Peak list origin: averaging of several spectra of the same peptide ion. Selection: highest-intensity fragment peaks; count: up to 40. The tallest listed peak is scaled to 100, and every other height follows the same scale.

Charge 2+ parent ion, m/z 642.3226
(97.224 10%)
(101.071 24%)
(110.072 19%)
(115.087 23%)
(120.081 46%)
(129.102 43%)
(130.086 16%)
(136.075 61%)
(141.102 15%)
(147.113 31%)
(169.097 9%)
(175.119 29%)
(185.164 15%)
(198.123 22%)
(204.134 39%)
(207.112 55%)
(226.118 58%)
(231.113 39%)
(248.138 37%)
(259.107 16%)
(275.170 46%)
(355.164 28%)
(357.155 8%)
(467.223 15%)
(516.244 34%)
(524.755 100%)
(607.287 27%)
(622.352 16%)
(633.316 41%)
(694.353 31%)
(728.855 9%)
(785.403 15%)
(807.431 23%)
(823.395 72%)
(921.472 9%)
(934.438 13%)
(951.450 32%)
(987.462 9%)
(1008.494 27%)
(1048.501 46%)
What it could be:
- QFSNGGASFIAGK (99%)
Mods: none
Chemical formula: C57H86N16O18
Calculated monoisotopic mass: 1282.6306 Da
Cleavages seen: 6 of 12
Residues whose order the peaks leave open: Q1-S3, G5-A7, S8-I10
Ions assigned:
101.071 → a(1)
120.081 → Imm-F
129.102 → y(1)-H2O
130.086 → y(1)-NH3
147.113 → y(1)
204.134 → y(2)
248.138 → a(2)
259.107 → b(2)-NH3
275.170 → y(3)
622.352 → y(6)
633.316 → parent-H2O 2+
807.431 → y(9)
921.472 → y(10)

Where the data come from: Organism of origin: Escherichia coli. MS2 fragmentation method: HCD.